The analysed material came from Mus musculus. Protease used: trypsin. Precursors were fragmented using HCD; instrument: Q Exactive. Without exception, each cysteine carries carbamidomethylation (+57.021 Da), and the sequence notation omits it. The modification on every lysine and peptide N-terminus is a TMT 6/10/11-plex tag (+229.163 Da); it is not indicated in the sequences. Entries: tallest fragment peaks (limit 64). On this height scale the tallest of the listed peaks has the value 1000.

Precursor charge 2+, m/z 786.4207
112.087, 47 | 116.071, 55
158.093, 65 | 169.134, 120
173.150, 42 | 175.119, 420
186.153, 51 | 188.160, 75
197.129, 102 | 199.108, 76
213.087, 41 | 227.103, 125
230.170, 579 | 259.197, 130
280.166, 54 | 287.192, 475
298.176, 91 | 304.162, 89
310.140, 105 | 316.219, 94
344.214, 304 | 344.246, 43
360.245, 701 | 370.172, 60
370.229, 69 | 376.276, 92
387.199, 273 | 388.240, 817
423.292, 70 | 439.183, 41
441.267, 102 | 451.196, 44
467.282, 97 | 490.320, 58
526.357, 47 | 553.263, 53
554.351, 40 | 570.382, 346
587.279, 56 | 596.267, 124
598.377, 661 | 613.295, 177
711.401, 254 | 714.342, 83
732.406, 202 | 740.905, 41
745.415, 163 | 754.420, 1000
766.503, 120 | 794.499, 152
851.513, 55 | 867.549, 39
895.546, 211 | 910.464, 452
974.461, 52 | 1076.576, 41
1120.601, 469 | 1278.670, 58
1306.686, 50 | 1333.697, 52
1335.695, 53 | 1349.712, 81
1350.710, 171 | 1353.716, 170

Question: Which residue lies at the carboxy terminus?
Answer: Arginine (R).

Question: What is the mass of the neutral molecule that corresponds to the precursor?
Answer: Take the m/z, subtract 1.00728, multiply what remains by 2, and you get 1570.827 Da.

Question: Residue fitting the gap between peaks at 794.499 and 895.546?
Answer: The observed gap, 101.047, agrees with the residue mass of threonine (T), 101.048.

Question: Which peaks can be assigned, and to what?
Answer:
* 175.119 = y1 +R
* 304.162 = y2 +E
* 451.196 = y3 +M[Oxidation]
* 974.461 = y8
* 287.192 = b1 +G
* 388.240 = b2 +T
* 598.377 = b4 +PL
* 794.499 = b6 +PV
* 895.546 = b7 +T
* 158.093 = y1-NH3
* 387.199 = y3-CH4SO
* 613.295 = y5-CH4SO
* 714.342 = y6-CH4SO
* 910.464 = y8-CH4SO
* 1120.601 = y10-CH4SO
* 370.229 = b2-H2O
* 467.282 = b3-H2O
* 259.197 = a1
* 360.245 = a2
* 570.382 = a4
* 766.503 = a6
* 867.549 = a7
* 754.420 = parent-CH4SO^2
* 280.166 = int(PVT-H2O)
* 298.176 = int(PVT)
* 112.087 = R-NH3 immonium
* 230.170 = cleaved tag

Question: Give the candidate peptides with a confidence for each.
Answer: GTPLPVTPEM[Oxidation]ER, secure

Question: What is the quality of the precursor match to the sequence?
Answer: m/z calculated: 786.4187. Resulting error: +2.6 ppm.